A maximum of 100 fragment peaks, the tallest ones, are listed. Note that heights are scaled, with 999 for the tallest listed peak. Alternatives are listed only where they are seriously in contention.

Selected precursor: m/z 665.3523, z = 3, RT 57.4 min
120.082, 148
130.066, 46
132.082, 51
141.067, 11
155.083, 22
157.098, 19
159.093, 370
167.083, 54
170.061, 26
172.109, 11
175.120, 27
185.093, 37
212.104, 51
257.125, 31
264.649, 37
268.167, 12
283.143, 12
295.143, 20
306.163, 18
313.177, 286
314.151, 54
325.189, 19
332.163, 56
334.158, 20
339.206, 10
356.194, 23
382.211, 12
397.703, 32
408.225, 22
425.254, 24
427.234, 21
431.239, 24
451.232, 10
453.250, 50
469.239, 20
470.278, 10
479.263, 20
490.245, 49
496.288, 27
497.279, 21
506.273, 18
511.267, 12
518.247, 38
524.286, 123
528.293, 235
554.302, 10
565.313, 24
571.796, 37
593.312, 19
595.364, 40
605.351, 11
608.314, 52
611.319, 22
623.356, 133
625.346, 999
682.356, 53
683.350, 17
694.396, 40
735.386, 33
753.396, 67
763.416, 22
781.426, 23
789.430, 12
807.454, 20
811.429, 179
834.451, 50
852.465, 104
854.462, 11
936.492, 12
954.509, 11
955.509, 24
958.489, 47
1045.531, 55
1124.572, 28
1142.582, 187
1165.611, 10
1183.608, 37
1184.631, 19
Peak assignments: 175.120: y1; 431.239: y4; 528.293: y5; 264.649: y5(2+); 625.346: y6; 313.177: y6(2+); 811.429: y7; 958.489: y8; 1045.531: y9; 1142.582: y10; 571.796: y10(2+); 497.279: b6; 554.302: b7; 611.319: b8; 682.356: b9; 753.396: b10; 852.465: b11; 511.267: y5-17; 608.314: y6-17; 397.703: y7-17(2+); 1124.572: y10-18; 141.067: b2-18; 212.104: b3-18; 479.263: b6-18; 593.312: b8-18; 735.386: b10-18; 1165.611: b14-18; 155.083: internal PG; 157.098: internal PS-28; 167.083: internal PS-18; 185.093: internal PS; 257.125: internal NAA; 268.167: internal PGL; 283.143: internal PNA; 306.163: internal FW-28; 314.151: internal PSF-18; 325.189: internal PGLG; 332.163: internal PSF; 334.158: internal FW; 339.206: internal APGL; 382.211: internal PGLGG; 451.232: internal PPNAA; 453.250: internal PGLGGA; 518.247: internal PSFW; 120.082: immonium F; 159.093: immonium W
Candidate: ASAPGLGGAAVPSFWPPNAAR
ID confidence: 99%
Chemical formula: C91H136N26O25 | From protein: Fumarate hydratase, mitochondrial (FH, P07954) | Protein positions: 23-43 | Order taken from the database: A1-L6, N18-A20

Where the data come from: The sample derives from Homo sapiens. The spectra were recorded with HCD fragmentation.